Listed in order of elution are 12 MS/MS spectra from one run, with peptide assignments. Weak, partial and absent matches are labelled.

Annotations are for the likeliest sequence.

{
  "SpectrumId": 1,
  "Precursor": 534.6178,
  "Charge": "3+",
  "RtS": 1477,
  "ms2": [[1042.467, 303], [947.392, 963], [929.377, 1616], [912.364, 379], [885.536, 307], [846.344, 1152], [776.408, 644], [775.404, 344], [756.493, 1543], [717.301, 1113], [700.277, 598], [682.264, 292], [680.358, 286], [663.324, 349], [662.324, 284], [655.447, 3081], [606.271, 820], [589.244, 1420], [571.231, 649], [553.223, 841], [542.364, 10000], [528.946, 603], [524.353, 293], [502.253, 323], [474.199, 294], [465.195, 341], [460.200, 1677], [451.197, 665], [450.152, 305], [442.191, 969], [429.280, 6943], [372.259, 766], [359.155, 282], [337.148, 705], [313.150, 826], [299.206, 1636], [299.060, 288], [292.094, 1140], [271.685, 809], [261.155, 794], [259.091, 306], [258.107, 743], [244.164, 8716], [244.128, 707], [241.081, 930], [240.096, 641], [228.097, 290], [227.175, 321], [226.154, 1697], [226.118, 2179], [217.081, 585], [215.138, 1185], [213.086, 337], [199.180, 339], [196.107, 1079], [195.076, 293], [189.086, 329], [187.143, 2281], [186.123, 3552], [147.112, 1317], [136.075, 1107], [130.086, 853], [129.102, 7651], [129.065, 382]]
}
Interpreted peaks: 147.112 y1+ +K, 244.164 y2+ +P, 372.259 y3+ +K, 429.280 y4+ +G, 542.364 y5+ +L, 271.685 y5++, 655.447 y6+ +I, 756.493 y7+ +T, 885.536 y8+ +E, 244.128 b2+ +(fo)-SK, 460.200 b4+ +SE, 589.244 b5+ +E, 717.301 b6+ +Q, 359.155 b6++, 846.344 b7+ +E, 947.392 b8+ +T, 474.199 b8++, 129.102 y1-H2O+, 130.086 y1-NH3+, 226.154 y2-H2O+, 226.118 b2-H2O+, 313.150 b3-H2O+, 442.191 b4-H2O+, 571.231 b5-H2O+, 700.277 b6-NH3+, 929.377 b8-H2O+, 465.195 b8-H2O++, 1042.467 b9-H2O+, 186.123 int. GK, 187.143 int. TI-CO, 189.086 int. SE-CO, 199.180 int. IL-CO, 215.138 int. TI, 217.081 int. SE, 227.175 int. IL, 240.096 int. EQ-H2O, 241.081 int. EE-H2O, 258.107 int. EQ, 259.091 int. EE, 299.206 int. LGK
Top candidate: (fo)-SKSEEQETILGKPK (prob. 0.90)
Chemical formula: C68H116N18O26

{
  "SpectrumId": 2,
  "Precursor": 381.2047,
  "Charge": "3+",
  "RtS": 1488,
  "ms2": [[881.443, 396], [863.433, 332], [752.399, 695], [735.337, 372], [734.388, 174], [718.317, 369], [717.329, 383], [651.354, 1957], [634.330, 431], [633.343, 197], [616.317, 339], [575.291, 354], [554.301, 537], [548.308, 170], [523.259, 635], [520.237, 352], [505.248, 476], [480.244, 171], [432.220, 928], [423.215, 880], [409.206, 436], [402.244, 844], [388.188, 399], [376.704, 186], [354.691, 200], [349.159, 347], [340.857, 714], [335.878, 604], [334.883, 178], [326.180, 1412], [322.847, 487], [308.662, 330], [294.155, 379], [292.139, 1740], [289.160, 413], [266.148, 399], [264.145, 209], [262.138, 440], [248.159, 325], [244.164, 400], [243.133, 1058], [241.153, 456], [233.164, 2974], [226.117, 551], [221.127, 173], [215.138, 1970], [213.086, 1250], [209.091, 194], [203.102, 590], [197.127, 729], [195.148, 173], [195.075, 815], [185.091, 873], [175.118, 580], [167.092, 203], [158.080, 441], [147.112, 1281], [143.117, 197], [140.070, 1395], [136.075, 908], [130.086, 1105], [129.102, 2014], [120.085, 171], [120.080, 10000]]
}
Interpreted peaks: 147.112 y1+ +K, 554.301 y4+ +H(cam)VN, 651.354 y5+ +P, 326.180 y5++, 752.399 y6+ +T, 376.704 y6++, 881.443 b7+, 129.102 y1-H2O+, 130.086 y1-NH3+, 634.330 y5-NH3+, 734.388 y6-H2O+, 863.433 b7-H2O+, 432.220 b7-H2O++, 233.164 a2+, 215.138 int. IE-CO, 243.133 int. IE, 264.145 int. PH(cam)-CO, 292.139 int. PH(cam), 294.155 int. H(cam)V, 505.248 int. PH(cam)VN, 120.080 imm(F)
Top candidate: FIETPH(cam)VNK (prob. 0.70)

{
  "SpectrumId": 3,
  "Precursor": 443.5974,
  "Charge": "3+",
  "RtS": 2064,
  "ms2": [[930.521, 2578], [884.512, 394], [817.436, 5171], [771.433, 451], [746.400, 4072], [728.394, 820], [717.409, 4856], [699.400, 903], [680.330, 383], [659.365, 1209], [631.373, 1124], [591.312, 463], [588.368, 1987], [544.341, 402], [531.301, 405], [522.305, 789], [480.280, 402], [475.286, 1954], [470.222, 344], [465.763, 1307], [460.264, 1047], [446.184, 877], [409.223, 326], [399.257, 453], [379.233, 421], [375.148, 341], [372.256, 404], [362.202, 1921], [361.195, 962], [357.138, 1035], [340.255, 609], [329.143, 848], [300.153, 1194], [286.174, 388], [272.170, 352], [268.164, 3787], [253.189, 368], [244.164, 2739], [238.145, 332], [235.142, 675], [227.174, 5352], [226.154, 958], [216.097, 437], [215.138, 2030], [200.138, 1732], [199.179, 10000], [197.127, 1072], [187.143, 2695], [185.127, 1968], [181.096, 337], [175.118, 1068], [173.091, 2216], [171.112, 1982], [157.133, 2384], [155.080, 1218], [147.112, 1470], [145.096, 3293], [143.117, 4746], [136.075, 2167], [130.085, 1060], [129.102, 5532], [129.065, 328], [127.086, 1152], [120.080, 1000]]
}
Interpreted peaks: 147.112 y1+ +K, 244.164 y2+ +P, 372.256 y3+ +K, 544.341 y5+ +TA, 659.365 y6+ +S(fo), 746.400 y7+ +S, 817.436 y8+ +A, 409.223 y8++, 930.521 y9+ +L, 465.763 y9++, 522.305 y10++ +I, 173.091 b2+ +AT, 286.174 b3+ +L, 399.257 b4+ +I, 129.102 y1-H2O+, 130.085 y1-NH3+, 226.154 y2-H2O+, 728.394 y7-H2O+, 155.080 b2-H2O+, 268.164 b3-H2O+, 145.096 a2+, 340.255 int. LIL, 375.148 int. ASS(fo)T
Top candidate: ATLILASS(fo)TAKPK (prob. 0.45); ATLILAS(fo)STAKPK (prob. 0.40)
The peaks do not settle the modification site.

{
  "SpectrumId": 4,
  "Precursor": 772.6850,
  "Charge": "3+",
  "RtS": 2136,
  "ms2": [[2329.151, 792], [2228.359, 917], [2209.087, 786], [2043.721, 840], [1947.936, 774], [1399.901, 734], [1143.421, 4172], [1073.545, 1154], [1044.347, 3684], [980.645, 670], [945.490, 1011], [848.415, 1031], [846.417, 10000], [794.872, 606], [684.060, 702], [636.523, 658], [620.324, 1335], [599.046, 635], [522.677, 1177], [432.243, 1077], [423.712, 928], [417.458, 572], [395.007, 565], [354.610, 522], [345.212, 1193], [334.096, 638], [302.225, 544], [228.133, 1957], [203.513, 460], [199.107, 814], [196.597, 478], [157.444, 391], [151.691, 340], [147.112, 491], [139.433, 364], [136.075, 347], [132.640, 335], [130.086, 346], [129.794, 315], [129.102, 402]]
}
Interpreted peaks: 147.112 y1+ +K, 345.212 y3+ +PT, 432.243 y4+ +S, 620.324 y6+ +TS, 846.417 y8+ +PE, 423.712 y8++, 945.490 y9+ +V, 1073.545 y10+ +Q, 1044.347 b10+, 522.677 b10++, 1143.421 b11+ +V, 129.102 y1-H2O+, 130.086 y1-NH3+, 199.107 int. PT, 228.133 int. VQ
Top candidate: SGSHSNDEDDVVQVPETSSPTK picked at isotope +1 (prob. 0.90)
Chemical formula: C93H147N27O42

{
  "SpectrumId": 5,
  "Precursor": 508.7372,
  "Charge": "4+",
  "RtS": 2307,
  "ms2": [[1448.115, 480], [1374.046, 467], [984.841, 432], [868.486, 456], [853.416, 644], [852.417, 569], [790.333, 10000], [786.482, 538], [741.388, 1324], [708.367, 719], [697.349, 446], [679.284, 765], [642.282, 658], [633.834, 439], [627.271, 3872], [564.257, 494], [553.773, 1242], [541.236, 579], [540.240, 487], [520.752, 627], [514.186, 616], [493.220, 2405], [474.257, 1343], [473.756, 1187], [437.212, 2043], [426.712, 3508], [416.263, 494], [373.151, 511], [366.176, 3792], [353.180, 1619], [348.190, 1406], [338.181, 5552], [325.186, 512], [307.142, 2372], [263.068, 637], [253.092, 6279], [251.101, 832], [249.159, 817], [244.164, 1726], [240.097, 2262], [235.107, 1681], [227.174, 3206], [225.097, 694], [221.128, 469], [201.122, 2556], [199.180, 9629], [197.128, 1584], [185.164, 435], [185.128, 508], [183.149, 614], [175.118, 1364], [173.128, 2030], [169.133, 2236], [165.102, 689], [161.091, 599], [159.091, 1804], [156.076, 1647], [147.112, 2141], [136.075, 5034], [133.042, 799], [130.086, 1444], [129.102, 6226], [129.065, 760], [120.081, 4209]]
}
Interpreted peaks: 147.112 y1+ +K, 307.142 y2+ +C(cam), 493.220 y3+ +W, 564.257 y4+ +A, 679.284 y5+ +D, 253.092 b2+ +DH, 366.176 b3+ +I, 437.212 b4+ +A, 473.756 b10++, 553.773 b11++ +C(cam), 129.102 y1-H2O+, 130.086 y1-NH3+, 225.097 a2+, 338.181 a3+, 373.151 int. DAW, 133.042 imm(C(cam)), 159.091 imm(W), 474.257 b10++ isotope
Top candidate: DHIAAGGKPVC(cam)VM(ox)DAWC(cam)K picked at isotope +1 (prob. 0.99)
Chemical formula: C86H135N25O26S3

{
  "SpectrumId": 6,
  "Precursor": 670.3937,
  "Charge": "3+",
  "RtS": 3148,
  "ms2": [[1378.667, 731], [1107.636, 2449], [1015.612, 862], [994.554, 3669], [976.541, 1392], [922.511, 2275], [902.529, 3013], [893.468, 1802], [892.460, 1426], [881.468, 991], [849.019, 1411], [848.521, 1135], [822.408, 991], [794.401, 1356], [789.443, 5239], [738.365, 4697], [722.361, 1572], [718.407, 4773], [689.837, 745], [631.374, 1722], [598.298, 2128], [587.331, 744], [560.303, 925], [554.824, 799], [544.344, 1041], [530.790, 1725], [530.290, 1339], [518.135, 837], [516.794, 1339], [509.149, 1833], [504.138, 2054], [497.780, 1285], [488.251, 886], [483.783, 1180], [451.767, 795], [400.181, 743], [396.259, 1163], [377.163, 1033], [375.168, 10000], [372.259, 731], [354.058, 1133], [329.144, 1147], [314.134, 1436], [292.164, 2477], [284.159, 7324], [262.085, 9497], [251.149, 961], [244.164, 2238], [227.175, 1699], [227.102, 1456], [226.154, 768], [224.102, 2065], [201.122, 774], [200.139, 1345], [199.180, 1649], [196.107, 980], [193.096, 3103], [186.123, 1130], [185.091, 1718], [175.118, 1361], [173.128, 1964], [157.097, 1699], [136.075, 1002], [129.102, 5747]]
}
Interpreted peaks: 244.164 y2+ +PK, 372.259 y3+ +K, 544.344 y5+ +TA, 631.374 y6+ +S, 718.407 y7+ +S, 789.443 y8+ +A, 902.529 y9+ +L, 451.767 y9++, 1015.612 y10+ +I, 848.521 y16++, 185.091 b2+ +SP, 314.134 b3+ +E, 881.468 b8+, 994.554 b9+ +L, 497.780 b9++, 1107.636 b10+ +I, 129.102 y1-H2O+, 226.154 y2-H2O+, 976.541 b9-H2O+, 157.097 a2+, 396.259 int. PIK(cam), 849.019 y16++ isotope
Top candidate: SPEPIK(cam)ATLILASSTAKPK (prob. 0.70)

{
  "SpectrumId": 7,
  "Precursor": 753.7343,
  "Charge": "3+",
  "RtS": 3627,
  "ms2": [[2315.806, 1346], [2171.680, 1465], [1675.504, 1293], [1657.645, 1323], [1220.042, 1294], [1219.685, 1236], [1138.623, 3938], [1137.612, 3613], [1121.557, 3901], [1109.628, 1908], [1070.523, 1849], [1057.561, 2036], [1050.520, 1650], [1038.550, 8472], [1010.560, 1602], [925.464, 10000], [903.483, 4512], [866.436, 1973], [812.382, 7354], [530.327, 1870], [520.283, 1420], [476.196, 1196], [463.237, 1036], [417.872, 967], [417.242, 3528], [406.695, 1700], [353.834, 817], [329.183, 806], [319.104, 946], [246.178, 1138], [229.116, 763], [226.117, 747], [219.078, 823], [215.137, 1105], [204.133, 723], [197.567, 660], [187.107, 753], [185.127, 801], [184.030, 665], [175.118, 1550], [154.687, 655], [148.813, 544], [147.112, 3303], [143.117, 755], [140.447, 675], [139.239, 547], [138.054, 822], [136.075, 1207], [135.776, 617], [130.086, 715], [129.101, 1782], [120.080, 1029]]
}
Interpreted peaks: 147.112 y1+ +K, 246.178 y2+ +V, 417.242 y4+ +GN, 530.327 y5+ +L, 903.483 y9+, 1050.520 y10+ +M(ox), 1121.557 y11+ +A, 812.382 b7+, 406.695 b7++, 925.464 b8+ +L, 463.237 b8++, 1038.550 b9+ +I, 1137.612 b10+ +V, 129.101 y1-H2O+, 130.086 y1-NH3+, 1057.561 y11-CH4SO+, 226.117 b4-NH3++, 187.107 a2+, 1010.560 a9+, 1109.628 a10+, 215.137 int. TL, 219.078 int. AM(ox), 319.104 int. M(ox)GN, 1138.623 b10+ isotope
Top candidate: DVRPSQELIVAM(ox)GNTTLGNVK picked at isotope +1 (prob. 0.99)
Chemical formula: C95H164N28O33S

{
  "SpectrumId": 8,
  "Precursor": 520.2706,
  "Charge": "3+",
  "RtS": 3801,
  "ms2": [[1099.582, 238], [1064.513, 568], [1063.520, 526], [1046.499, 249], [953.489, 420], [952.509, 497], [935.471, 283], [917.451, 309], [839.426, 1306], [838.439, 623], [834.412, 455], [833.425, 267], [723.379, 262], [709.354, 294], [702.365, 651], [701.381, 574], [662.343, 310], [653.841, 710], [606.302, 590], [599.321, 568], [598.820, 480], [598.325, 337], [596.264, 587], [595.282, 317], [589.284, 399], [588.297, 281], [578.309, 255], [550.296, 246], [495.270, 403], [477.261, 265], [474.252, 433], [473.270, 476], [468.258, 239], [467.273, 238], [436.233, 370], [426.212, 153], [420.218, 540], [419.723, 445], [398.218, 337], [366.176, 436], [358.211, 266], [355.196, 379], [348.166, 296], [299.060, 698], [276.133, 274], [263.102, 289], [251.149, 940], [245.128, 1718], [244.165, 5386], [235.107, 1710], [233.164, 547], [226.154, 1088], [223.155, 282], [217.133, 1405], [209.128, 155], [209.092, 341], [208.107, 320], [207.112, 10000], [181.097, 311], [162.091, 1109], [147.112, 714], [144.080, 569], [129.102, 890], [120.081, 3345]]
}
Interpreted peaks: 147.112 y1+ +K, 244.165 y2+ +P, 474.252 y4+ +TQ(deam), 589.284 y5+ +D, 702.365 y6+ +L, 839.426 y7+ +H, 420.218 y7++, 952.509 y8+ +I, 1099.582 y9+ +F, 550.296 y9++, 598.820 y10++ +P, 235.107 b2+ +SF, 129.102 y1-H2O+, 226.154 y2-H2O+, 355.196 y3-H2O+, 935.471 y8-NH3+, 653.841 y11-H2O++, 953.489 b8-NH3+, 207.112 a2+, 217.133 int. PF-CO, 223.155 int. IH-CO, 245.128 int. PF, 251.149 int. IH, 276.133 int. FQ, 358.211 int. PFI, 366.176 int. HLD, 398.218 int. FIH, 495.270 int. PFIH, 723.379 int. PFIHLD, 120.081 imm(F), 599.321 y10++ isotope
Top candidate: SFQPFIHLDTQ(deam)PK (prob. 0.85)
Chemical formula: C73H107N17O21

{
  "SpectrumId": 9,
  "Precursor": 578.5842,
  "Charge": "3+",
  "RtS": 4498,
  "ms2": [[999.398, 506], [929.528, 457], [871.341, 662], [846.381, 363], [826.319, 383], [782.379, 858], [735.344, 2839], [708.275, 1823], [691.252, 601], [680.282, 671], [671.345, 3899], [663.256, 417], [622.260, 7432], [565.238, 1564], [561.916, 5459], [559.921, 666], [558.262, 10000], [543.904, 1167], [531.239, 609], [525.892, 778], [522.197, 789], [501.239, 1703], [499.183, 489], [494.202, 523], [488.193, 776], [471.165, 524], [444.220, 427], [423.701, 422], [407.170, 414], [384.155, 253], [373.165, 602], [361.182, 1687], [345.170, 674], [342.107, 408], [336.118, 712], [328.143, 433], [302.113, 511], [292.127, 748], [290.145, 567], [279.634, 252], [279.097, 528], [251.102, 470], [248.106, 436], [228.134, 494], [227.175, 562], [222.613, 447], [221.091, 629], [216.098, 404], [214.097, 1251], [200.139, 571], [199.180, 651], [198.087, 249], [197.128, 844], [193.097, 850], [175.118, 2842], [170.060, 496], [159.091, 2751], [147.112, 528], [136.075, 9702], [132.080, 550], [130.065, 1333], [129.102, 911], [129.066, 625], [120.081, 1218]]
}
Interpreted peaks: 175.118 y1+ +R, 290.145 y2+ +D, 361.182 y3+ +A, 565.238 y5+ +GM(ox), 622.260 y6+ +G, 735.344 y7+ +I, 373.165 b2+ +WW, 488.193 b3+ +D, 708.275 b5+ +YG, 871.341 b6+ +Y, 999.398 b7+ +Q, 444.220 y4-CH4SO+, 501.239 y5-CH4SO+, 558.262 y6-CH4SO+, 671.345 y7-CH4SO+, 846.381 y8-NH3+, 345.170 a2+, 680.282 a5+, 193.097 int. YG-CO, 221.091 int. YG, 228.134 int. IGG, 251.102 int. DY-CO, 279.097 int. DY, 292.127 int. YQ, 302.113 int. WD, 336.118 int. DYG, 384.155 int. YGY, 499.183 int. DYGY, 522.197 int. WDYG, 136.075 imm(Y), 159.091 imm(W)
Top candidate: WWDYGYQIGGM(ox)ADR (prob. 0.99)
Chemical formula: C79H104N20O23S

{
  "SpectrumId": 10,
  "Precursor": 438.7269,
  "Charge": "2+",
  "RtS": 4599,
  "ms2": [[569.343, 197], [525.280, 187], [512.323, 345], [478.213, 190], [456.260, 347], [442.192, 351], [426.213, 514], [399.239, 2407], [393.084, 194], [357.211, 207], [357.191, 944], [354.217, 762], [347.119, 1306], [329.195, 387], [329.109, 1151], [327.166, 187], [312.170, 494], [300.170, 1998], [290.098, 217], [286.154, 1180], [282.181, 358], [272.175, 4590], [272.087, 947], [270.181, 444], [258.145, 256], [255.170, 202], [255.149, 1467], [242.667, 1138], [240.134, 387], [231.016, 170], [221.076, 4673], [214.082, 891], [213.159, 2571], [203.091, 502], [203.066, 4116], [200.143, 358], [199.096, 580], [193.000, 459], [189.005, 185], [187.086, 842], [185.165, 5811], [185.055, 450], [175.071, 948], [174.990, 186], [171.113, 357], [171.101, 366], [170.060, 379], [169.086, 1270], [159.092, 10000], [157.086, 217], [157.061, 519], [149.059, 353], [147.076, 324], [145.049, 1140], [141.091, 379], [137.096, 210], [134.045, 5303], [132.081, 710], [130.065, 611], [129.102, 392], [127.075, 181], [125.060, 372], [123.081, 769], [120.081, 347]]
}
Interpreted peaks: 134.045 y1+ +D, 221.076 y2+ +S, 478.213 y5+ +IGS, 213.159 b2+ +LV, 399.239 b3+ +W, 512.323 b4+ +I, 569.343 b5+ +G, 203.066 y2-H2O+, 290.098 y3-H2O+, 347.119 y4-H2O+, 185.165 a2+, 147.076 int. SS-CO, 157.061 int. SS-H2O, 171.113 int. IG, 175.071 int. SS, 240.134 int. IGS-H2O, 258.145 int. IGS, 272.175 int. WI-CO, 286.154 int. VW, 300.170 int. WI, 357.191 int. WIG, 456.260 int. VWIG, 159.092 imm(W)
Top candidate: LVWIGSSD (prob. 0.98)
Chemical formula: C40H61N9O13

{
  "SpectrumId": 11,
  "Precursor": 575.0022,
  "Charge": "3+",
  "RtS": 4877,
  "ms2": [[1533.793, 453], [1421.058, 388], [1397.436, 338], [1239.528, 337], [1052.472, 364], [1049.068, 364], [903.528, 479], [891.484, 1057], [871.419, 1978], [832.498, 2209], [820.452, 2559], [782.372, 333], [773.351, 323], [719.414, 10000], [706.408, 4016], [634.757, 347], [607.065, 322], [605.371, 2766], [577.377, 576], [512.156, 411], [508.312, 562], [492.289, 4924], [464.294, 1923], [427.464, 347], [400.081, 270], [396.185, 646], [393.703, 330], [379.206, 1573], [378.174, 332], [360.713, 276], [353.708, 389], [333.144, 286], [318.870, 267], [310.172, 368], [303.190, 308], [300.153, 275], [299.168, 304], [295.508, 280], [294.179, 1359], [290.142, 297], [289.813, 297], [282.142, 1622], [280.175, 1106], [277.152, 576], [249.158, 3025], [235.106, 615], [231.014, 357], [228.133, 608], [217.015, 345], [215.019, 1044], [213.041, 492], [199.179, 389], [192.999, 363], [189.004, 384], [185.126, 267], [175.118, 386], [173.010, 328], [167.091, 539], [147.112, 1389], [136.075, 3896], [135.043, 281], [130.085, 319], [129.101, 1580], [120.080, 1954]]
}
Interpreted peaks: 147.112 y1+ +K, 294.179 y2+ +F, 508.312 y4+ +TI, 706.408 y6+ +PT, 353.708 y6++, 820.452 y7+ +N, 891.484 y8+ +A, 379.206 b3+ +(cam)-HIA, 492.289 b4+ +I, 605.371 b5+ +I, 303.190 b5++, 719.414 b6+ +N, 832.498 b7+ +L, 903.528 b8+ +A, 129.101 y1-H2O+, 130.085 y1-NH3+, 277.152 y2-NH3+, 167.091 a1+, 280.175 a2+, 464.294 a4+, 577.377 a5+, 185.126 int. IA, 228.133 int. IN, 282.142 int. PTT-H2O, 299.168 int. NLA, 300.153 int. PTT, 120.080 imm(F)
Top candidate: (cam)-HIAIINLANPTTIFK (prob. 0.65); H(cam)IAIINLANPTTIFK (prob. 0.10)
The peaks do not settle the modification site.

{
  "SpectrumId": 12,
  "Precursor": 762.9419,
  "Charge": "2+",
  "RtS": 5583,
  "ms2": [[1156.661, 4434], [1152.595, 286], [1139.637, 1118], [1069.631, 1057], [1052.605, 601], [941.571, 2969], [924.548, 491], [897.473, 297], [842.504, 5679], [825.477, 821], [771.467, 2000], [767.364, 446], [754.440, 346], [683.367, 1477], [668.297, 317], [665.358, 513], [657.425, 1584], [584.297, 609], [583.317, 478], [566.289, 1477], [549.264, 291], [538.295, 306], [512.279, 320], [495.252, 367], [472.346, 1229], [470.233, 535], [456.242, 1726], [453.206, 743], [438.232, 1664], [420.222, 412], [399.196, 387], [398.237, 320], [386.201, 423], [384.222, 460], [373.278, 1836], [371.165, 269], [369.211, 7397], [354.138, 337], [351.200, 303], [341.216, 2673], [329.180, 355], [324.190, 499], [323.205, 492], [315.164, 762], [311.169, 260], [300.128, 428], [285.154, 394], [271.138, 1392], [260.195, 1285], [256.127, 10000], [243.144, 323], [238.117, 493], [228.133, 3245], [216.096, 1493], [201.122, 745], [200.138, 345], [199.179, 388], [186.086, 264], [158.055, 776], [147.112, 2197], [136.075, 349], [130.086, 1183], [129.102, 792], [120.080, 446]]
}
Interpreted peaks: 147.112 y1+ +K, 260.195 y2+ +I, 373.278 y3+ +L, 472.346 y4+ +V, 657.425 y6+ +GQ, 771.467 y7+ +N, 842.504 y8+ +A, 941.571 y9+ +V, 1069.631 y10+ +Q, 1156.661 y11+ +S, 256.127 b2+ +(fo)-NL, 369.211 b3+ +I, 456.242 b4+ +S, 584.297 b5+ +Q, 683.367 b6+ +V, 1152.595 b11+, 129.102 y1-H2O+, 130.086 y1-NH3+, 754.440 y7-NH3+, 825.477 y8-NH3+, 924.548 y9-NH3+, 1052.605 y10-NH3+, 1139.637 y11-NH3+, 238.117 b2-H2O+, 351.200 b3-H2O+, 438.232 b4-H2O+, 566.289 b5-H2O+, 665.358 b6-H2O+, 228.133 a2+, 341.216 a3+, 186.086 int. AN, 201.122 int. IS, 216.096 int. SQ, 285.154 int. VAN, 300.128 int. NGQ, 311.169 int. ISQ-H2O, 315.164 int. SQV, 329.180 int. ISQ, 371.165 int. ANGQ, 386.201 int. SQVA, 398.237 int. GQVL, 399.196 int. NGQV
Top candidate: (fo)-NLISQVANGQVLIK (prob. 0.90)
Chemical formula: C67H117N19O21

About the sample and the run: In terms of species, the sample is from Saccharomyces cerevisiae. Sample conditions: strain: BY4742 derivative; material: purified oligosaccharyltransferase complex; genotype: OST3 complex only (ost6 deletion, OST3 overexpression, OST4-1D4 tag); extract: tryptic peptides, EndoH deglycosylated. The proteins were cleaved with trypsin. Instrument = Q Exactive; fragmentation = HCD.